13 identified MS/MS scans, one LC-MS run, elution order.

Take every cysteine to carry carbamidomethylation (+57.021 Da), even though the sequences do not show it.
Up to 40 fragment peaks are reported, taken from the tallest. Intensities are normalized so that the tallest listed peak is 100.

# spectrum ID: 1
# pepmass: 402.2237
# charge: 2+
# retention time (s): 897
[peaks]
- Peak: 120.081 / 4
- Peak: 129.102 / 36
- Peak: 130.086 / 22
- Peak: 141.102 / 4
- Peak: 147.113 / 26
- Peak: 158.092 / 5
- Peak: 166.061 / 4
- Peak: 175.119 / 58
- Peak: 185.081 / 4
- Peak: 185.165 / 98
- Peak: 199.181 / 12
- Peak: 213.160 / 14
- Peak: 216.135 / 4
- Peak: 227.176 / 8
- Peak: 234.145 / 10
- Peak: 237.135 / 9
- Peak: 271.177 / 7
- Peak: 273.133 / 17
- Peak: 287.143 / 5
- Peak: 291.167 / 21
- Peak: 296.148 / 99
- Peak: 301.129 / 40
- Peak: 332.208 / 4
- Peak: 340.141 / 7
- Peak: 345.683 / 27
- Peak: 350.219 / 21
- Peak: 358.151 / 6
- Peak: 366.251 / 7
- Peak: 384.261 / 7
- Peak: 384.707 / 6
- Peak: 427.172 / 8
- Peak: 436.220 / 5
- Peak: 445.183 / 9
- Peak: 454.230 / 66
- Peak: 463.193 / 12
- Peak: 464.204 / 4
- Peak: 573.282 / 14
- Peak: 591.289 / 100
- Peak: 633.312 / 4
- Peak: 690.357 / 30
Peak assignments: 591.289 y(5) | 296.148 y(5)²⁺ | 185.165 a(2) | 454.230 y(4) | 301.129 HY internal | 129.102 y(1)-H2O | 690.357 y(6) | 345.683 y(6)²⁺ | 147.113 y(1) | 130.086 y(1)-NH3 | 350.219 b(3) | 291.167 y(3) | 273.133 HY-CO internal | 573.282 y(5)-H2O | 213.160 b(2) | 234.145 y(2) | 445.183 HYGS internal | 237.135 VH internal | 358.151 HYG internal | 436.220 y(4)-H2O | 287.143 y(5)-H2O²⁺ | 332.208 b(3)-H2O | 216.135 y(2)-H2O
Best hit: LVHYGSK [almost certain, 99%]
Elemental formula: C37H58N10O10
Intensity explained: 81%
Bonds covered: 6 of 6
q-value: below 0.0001
Residues whose order the peaks leave open: none

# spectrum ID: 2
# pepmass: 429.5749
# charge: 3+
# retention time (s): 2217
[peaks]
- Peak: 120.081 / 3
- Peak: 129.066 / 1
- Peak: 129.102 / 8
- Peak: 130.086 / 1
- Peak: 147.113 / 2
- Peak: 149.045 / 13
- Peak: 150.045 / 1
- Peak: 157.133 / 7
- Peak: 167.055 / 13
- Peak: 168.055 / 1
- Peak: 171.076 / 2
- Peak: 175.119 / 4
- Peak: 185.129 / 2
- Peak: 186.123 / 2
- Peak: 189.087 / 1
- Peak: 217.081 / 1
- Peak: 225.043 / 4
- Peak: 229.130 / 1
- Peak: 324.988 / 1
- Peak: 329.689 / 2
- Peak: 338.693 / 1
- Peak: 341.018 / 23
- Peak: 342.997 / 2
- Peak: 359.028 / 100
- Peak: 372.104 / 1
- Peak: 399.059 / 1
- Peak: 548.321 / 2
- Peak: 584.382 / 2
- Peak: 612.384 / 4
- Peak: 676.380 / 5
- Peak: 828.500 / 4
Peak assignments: 129.102 y(1)-H2O | 828.500 y(7) | 120.081 imm. F | 584.382 y(5) | 147.113 y(1) | 217.081 b(2) | 189.087 a(2) | 130.086 y(1)-NH3
Best hit: TDGGKPFPQLVK [highly likely, 90%]
Elemental formula: C59H95N15O17
Intensity explained: 10%
Bonds covered: 4 of 11
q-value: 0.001
Residues whose order the peaks leave open: T1-D2, G3-K5, P6-F7, P8-V11

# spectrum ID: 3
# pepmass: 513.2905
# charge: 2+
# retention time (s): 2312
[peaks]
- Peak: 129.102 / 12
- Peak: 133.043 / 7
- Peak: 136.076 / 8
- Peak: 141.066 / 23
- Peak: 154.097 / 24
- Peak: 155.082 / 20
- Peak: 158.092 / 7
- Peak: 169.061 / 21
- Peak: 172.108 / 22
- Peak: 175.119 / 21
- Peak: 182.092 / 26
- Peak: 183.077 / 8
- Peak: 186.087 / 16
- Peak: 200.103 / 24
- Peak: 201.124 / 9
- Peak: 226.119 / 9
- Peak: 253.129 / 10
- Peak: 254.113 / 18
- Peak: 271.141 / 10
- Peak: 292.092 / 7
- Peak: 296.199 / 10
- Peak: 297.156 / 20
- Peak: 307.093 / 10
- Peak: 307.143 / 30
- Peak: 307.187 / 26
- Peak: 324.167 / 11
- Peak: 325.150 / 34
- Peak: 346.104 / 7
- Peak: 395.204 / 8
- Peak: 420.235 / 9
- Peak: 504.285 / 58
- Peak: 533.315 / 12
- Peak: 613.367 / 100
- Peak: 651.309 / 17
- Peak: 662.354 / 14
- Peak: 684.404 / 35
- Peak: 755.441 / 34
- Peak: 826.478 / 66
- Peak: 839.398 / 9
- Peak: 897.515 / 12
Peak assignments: 826.478 y(8) | 504.285 prec-H2O²⁺ | 182.092 b(2)-H2O | 200.103 b(2) | 172.108 a(2) | 175.119 y(1) | 897.515 y(9) | 183.077 b(2)-NH3 | 158.092 y(1)-NH3
Best hit: QAIGPPSSIR [highly likely, 90%]
Elemental formula: C44H76N14O14
Intensity explained: 29%
Bonds covered: 3 of 9
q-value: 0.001
Residues whose order the peaks leave open: I3-I9

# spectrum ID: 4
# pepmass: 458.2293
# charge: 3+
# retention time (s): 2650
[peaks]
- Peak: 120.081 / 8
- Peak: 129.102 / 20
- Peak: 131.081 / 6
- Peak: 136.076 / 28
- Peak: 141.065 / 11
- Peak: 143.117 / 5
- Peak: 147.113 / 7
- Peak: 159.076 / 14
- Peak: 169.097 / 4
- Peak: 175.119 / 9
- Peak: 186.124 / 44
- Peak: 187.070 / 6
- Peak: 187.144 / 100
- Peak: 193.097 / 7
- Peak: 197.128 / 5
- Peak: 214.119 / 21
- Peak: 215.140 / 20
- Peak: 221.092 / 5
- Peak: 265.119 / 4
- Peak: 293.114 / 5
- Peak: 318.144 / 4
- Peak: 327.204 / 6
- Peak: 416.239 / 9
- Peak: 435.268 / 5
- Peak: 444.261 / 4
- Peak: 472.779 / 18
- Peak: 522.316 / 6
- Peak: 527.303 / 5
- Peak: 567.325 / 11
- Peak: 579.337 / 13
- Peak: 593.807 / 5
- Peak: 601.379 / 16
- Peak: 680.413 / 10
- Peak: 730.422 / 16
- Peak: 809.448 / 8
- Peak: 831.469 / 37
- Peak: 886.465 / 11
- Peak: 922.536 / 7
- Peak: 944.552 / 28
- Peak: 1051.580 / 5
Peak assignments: 136.076 imm. Y | 129.102 y(1)-H2O | 159.076 a(2) | 886.465 y(7) | 120.081 imm. F | 147.113 y(1) | 187.070 b(2) | 593.807 y(10)²⁺
Best hit: ADDGKSFTQYLK [highly likely, 90%]
Elemental formula: C61H93N15O21
Intensity explained: 18%
Bonds covered: 3 of 11
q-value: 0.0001
Residues whose order the peaks leave open: A1-D2, D3-K5, S6-L11
Likely also present: TLNVLTEGLQKR (3+), giving 175.119 y(1) | 215.140 b(2) | 601.379 y(5) | 730.422 y(6) | 831.469 y(7) | 944.552 y(8)

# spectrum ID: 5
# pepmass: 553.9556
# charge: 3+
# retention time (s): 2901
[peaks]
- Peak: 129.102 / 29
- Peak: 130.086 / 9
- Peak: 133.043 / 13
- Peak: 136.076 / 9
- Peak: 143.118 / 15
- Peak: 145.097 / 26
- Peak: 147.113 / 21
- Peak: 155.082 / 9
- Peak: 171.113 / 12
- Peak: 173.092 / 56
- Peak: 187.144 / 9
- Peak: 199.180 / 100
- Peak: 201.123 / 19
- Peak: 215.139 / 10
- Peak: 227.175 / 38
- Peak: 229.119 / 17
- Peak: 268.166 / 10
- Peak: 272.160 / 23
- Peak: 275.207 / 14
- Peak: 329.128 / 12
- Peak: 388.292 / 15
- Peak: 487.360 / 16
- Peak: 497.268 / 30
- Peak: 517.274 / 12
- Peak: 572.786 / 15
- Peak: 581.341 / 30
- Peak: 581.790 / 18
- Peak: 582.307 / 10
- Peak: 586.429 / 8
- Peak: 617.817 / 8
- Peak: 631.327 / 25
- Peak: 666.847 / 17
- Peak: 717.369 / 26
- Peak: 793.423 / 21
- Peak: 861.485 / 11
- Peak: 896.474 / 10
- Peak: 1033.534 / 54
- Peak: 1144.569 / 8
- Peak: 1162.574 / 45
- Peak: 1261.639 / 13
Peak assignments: 581.341 y(5) | 129.102 y(1)-H2O | 793.423 y(7) | 147.113 y(1) | 133.043 imm. C(cam) | 130.086 y(1)-NH3 | 155.082 b(2) | 617.817 y(11)²⁺
Best hit: GPTAVPACLPDPHLSK [highly likely, 90%]
Elemental formula: C73H118N20O22S
Intensity explained: 17%
Bonds covered: 5 of 15
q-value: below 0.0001
Residues whose order the peaks leave open: G1-P2, T3-V5, P6-L9, P10-D11, P12-S15
Likely also present: ILTAVEGDCDVVLKK (3+), giving 227.175 b(2) | 275.207 y(2) | 388.292 y(3) | 487.360 y(4) | 586.429 y(5) | 861.485 y(7) | 1033.534 y(9) | 1162.574 y(10) | 1261.639 y(11)

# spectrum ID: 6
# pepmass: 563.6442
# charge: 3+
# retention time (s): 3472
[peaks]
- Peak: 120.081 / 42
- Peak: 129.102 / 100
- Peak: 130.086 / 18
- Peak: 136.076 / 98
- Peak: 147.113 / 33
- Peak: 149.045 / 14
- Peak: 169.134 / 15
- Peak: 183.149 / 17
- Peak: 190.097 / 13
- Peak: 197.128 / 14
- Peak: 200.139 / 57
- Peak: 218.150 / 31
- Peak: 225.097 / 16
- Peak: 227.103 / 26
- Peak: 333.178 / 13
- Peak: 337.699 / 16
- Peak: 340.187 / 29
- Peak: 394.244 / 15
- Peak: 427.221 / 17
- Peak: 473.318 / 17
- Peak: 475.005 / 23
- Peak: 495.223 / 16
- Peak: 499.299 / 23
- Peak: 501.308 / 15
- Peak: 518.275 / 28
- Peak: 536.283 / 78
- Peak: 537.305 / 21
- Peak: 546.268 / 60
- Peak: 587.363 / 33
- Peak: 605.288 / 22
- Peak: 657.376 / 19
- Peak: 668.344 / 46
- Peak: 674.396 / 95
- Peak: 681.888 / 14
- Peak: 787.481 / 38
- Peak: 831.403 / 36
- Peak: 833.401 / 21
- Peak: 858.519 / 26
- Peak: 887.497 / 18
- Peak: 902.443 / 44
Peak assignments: 129.102 y(1)-H2O | 136.076 imm. Y | 674.396 y(6) | 668.344 b(6) | 902.443 b(8) | 787.481 y(7) | 831.403 b(7) | 147.113 y(1) | 587.363 y(5) | 858.519 y(8) | 537.305 b(5) | 657.376 y(6)-NH3 | 130.086 y(1)-NH3 | 473.318 y(4) | 337.699 y(6)²⁺ | 394.244 y(7)²⁺ | 681.888 y(12)²⁺
Best hit: [Gln->pyro-Glu]-QSKPIMYALSNAVRK [almost certain, 99%]
Elemental formula: C75H125N21O21S
Intensity explained: 52%
Bonds covered: 9 of 14
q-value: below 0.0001
Residues whose order the peaks leave open: Q1-K3, P4-I5, A12-R14

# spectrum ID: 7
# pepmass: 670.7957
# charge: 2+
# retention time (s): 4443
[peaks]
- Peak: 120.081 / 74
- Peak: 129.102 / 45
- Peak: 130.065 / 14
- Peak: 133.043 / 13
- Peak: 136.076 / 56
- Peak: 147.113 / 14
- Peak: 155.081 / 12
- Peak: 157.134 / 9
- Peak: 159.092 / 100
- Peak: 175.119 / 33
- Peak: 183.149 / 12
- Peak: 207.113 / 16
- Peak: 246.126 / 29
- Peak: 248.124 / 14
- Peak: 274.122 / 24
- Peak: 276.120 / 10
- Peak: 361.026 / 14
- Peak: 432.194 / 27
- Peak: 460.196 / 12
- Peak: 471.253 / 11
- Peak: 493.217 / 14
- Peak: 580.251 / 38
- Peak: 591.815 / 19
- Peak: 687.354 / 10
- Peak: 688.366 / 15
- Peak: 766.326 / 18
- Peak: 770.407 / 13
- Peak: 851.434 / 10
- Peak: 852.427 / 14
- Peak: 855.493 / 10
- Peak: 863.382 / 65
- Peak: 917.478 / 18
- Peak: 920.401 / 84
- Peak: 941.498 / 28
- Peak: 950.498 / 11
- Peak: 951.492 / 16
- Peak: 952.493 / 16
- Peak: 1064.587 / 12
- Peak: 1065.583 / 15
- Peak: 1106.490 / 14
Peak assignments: 159.092 imm. W | 920.401 y(8) | 120.081 imm. F | 863.382 y(7) | 580.251 y(5) | 175.119 y(1) | 432.194 y(7)²⁺ | 766.326 y(6) | 207.113 a(2) | 493.217 y(4) | 1106.490 y(9) | 133.043 imm. C(cam) | 460.196 b(4)-H2O | 155.081 GP internal
Best hit: FSWGPWSACSR [almost certain, 99%]
Elemental formula: C61H81N17O16S
Intensity explained: 53%
Bonds covered: 7 of 10
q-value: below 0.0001
Residues whose order the peaks leave open: F1-S2, A8-S10

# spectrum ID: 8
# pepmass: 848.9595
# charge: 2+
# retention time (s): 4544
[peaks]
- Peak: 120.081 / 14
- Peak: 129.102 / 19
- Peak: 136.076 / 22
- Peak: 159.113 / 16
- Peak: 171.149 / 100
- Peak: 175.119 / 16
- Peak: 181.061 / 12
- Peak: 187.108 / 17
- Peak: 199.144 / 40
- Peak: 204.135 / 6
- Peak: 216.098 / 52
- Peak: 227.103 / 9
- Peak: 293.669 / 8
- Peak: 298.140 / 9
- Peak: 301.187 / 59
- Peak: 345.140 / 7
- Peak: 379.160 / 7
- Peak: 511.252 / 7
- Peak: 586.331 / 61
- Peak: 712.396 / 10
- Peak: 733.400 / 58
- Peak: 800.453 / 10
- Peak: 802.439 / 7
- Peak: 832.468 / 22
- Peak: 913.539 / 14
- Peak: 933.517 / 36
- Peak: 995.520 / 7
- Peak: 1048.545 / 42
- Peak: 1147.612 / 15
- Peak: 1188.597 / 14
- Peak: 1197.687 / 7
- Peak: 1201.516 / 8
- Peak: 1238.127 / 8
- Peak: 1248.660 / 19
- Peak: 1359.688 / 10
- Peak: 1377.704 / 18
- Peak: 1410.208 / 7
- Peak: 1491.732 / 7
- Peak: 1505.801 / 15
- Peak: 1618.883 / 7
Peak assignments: 301.187 y(3) | 129.102 y(1)-H2O | 187.108 b(2) | 159.113 a(2) | 913.539 y(9) | 800.453 y(8) | 712.396 y(14)²⁺ | 1197.687 y(12) | 204.135 y(2)
Best hit: SVSPEANVIAELSVPGK [highly likely, 90%]
Elemental formula: C74H125N19O26
Intensity explained: 19%
Bonds covered: 7 of 16
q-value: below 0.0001
Residues whose order the peaks leave open: S1-V2, P4-E5, A6-V8, A10-V14, G16-K17

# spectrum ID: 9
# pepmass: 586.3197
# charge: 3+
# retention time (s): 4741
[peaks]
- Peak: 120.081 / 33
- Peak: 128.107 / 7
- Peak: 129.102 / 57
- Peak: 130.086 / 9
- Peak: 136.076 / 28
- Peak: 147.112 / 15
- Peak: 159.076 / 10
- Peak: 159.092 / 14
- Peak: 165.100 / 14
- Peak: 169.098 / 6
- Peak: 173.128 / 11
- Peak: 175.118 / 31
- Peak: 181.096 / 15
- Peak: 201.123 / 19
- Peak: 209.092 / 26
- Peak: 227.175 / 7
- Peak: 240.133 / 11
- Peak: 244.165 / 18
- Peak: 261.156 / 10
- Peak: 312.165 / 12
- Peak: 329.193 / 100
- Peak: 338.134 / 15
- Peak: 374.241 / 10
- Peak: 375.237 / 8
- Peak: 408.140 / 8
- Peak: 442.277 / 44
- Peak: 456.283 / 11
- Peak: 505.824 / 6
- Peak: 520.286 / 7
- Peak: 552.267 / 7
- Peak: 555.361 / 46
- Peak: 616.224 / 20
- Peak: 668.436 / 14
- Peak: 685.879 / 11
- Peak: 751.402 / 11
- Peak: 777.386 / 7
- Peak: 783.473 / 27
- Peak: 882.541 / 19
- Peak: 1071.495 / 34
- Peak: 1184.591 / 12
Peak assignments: 329.193 y(3) | 555.361 y(5) | 442.277 y(4) | 1071.495 b(9)-H2O | 175.118 y(1) | 136.076 imm. Y | 783.473 y(7) | 209.092 b(2)-H2O | 616.224 b(5)-H2O | 882.541 y(8) | 338.134 b(3)-H2O | 165.100 y(3)²⁺ | 312.165 y(3)-NH3 | 1184.591 b(10)-H2O | 456.283 DLKV internal | 408.140 EYD internal | 227.175 IL internal | 505.824 y(9)²⁺
Best hit: EPEYDLKVDILLPGR [almost certain, 99%]
Elemental formula: C80H129N19O25
Intensity explained: 60%
Bonds covered: 7 of 14
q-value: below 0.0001
Residues whose order the peaks leave open: E1-L6, D9-I10, P13-G14

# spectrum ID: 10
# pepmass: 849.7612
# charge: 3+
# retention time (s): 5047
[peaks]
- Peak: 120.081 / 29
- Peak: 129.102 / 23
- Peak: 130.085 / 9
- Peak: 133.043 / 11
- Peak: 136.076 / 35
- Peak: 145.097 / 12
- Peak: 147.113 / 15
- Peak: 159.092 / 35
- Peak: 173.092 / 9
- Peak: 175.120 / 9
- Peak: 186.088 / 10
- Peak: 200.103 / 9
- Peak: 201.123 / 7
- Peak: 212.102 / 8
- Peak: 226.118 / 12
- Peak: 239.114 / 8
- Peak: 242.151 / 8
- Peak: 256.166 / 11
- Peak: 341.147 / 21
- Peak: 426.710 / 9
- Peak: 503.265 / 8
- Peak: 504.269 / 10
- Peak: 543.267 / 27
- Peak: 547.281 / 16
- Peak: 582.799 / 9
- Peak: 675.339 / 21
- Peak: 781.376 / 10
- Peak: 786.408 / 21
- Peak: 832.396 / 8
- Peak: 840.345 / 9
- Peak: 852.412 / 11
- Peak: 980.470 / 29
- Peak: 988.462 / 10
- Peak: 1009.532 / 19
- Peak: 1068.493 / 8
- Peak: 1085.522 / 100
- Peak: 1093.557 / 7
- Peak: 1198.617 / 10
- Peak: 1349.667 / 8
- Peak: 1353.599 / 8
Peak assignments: 1085.522 y(9) | 980.470 b(9) | 543.267 y(9)²⁺ | 129.102 y(1)-H2O | 341.147 b(3) | 147.113 y(1) | 226.118 PQ internal | 852.412 b(8) | 781.376 b(7) | 988.462 y(8) | 1198.617 y(10) | 186.088 AN internal | 200.103 AQ internal | 130.085 y(1)-NH3 | 212.102 PN internal | 1068.493 y(9)-NH3 | 1349.667 b(13) | 242.151 QL internal | 1093.557 b(10)
Best hit: DPQPTELAQLANALPNEQDQQVK [highly likely, 90%]
Elemental formula: C108H175N31O40
Intensity explained: 52%
Bonds covered: 9 of 22
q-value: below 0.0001
Residues whose order the peaks leave open: D1-Q3, P4-L7, A11-A13, N16-V22

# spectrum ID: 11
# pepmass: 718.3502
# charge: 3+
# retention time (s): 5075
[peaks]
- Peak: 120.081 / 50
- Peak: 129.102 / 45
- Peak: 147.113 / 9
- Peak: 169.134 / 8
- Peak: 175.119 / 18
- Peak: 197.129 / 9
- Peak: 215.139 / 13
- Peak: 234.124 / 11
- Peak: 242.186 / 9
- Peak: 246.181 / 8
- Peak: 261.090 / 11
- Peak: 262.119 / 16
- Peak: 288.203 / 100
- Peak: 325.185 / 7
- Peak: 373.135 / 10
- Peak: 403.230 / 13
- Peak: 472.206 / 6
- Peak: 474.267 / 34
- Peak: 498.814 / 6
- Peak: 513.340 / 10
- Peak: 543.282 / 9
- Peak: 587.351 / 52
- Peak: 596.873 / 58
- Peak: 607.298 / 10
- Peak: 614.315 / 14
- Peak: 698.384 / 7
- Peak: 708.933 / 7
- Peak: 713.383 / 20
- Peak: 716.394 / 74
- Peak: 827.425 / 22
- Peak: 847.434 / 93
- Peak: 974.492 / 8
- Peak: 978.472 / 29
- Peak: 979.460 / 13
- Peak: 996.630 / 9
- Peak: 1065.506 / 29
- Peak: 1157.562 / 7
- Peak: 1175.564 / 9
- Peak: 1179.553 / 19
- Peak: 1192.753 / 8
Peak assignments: 288.203 y(2) | 847.434 y(7) | 716.394 y(6) | 587.351 y(5) | 120.081 imm. F | 474.267 y(4) | 978.472 y(8) | 1065.506 y(9) | 827.425 b(8) | 713.383 b(7) | 1179.553 y(10) | 175.119 y(1) | 262.119 NF internal | 614.315 b(6) | 403.230 y(3) | 261.090 ME internal | 234.124 NF-CO internal | 373.135 DADA internal | 1175.564 b(11) | 242.186 b(2) | 543.282 b(5) | 974.492 b(9) | 1157.562 b(11)-H2O | 698.384 y(6)-H2O
Best hit: LKDADAVNFNSMMEIADLR [almost certain, 99%]
Elemental formula: C91H149N25O31S2
Intensity explained: 75%
Bonds covered: 15 of 18
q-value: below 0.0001
Residues whose order the peaks leave open: L1-K2, D3-D5

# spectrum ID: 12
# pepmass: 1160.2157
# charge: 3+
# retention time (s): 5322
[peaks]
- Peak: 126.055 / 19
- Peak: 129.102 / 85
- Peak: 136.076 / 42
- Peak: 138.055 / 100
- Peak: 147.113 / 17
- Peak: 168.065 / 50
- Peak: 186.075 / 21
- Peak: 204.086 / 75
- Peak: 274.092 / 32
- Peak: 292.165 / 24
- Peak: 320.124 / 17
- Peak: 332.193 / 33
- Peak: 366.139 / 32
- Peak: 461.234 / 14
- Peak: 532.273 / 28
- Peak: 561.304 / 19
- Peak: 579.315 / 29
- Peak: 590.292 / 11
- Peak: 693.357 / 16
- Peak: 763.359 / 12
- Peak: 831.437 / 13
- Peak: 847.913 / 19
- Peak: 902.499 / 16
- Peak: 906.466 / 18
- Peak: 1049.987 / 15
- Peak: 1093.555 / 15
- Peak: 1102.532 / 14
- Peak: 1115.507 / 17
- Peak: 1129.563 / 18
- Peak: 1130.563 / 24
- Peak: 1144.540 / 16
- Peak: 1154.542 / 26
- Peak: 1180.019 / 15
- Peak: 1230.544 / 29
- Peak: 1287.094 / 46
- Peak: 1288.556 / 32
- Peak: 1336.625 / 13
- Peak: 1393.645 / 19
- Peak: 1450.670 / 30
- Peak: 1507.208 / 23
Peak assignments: 129.102 y(1)-H2O | 1287.094 y(24)²⁺ | 136.076 imm. Y | 332.193 y(3) | 1450.670 y(27)²⁺ | 579.315 b(5) | 1230.544 y(23)²⁺ | 532.273 y(5) | 1154.542 prec-NH3³⁺ | 292.165 YK internal | 1507.208 y(28)²⁺ | 847.913 y(16)²⁺ | 1393.645 y(26)²⁺ | 561.304 b(5)-H2O | 906.466 b(8) | 1115.507 y(21)²⁺ | 147.113 y(1) | 320.124 b(3)-H2O | 902.499 y(9) | 693.357 b(6) | 1049.987 y(20)²⁺ | 1180.019 y(22)²⁺ | 461.234 y(4) | 1336.625 y(25)²⁺
Best hit: SSYKLNNVLTEMGMTDMFGDRADLSGIAEGQK [highly likely, 90%]
Elemental formula: C146H236N40O52S3
Intensity explained: 56%
Bonds covered: 15 of 31
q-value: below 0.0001
Residues whose order the peaks leave open: S1-K4, G13-D16, M17-D23, L24-I27, G30-Q31

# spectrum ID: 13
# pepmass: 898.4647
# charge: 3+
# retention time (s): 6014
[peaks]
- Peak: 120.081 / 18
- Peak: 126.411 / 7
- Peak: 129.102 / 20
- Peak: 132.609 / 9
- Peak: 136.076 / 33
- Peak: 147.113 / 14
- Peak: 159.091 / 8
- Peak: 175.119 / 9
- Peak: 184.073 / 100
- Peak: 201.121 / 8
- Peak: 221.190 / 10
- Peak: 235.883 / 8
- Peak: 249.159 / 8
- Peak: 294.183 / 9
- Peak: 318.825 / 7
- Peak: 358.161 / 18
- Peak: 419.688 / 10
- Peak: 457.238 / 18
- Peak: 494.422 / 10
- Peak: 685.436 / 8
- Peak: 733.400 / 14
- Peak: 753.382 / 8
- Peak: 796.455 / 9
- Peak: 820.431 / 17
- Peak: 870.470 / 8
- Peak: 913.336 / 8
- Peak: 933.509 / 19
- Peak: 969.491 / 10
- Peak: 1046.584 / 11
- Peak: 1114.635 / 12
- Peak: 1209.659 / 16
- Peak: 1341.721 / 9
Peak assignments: 136.076 imm. Y | 129.102 y(1)-H2O | 933.509 y(7) | 120.081 imm. F | 358.161 b(3) | 457.238 y(3) | 820.431 y(6) | 1209.659 y(9) | 147.113 y(1) | 733.400 y(5) | 1046.584 y(8) | 969.491 b(9) | 294.183 y(2) | 201.121 a(2)
Best hit: IDELVGNLDPSTVMYLISYIYFK [highly likely, 90%]
Elemental formula: C127H193N25O37S
Intensity explained: 47%
Bonds covered: 10 of 22
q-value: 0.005
Residues whose order the peaks leave open: I1-E3, L4-D9, P10-M14, Y19-I20

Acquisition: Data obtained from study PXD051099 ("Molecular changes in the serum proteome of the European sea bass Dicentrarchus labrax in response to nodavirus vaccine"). The sample originates from Dicentrarchus labrax. Conditions of this sample: material: blood serum. The protein sample was treated with trypsin for digestion. The mass spectrometer was Orbitrap Exploris 480.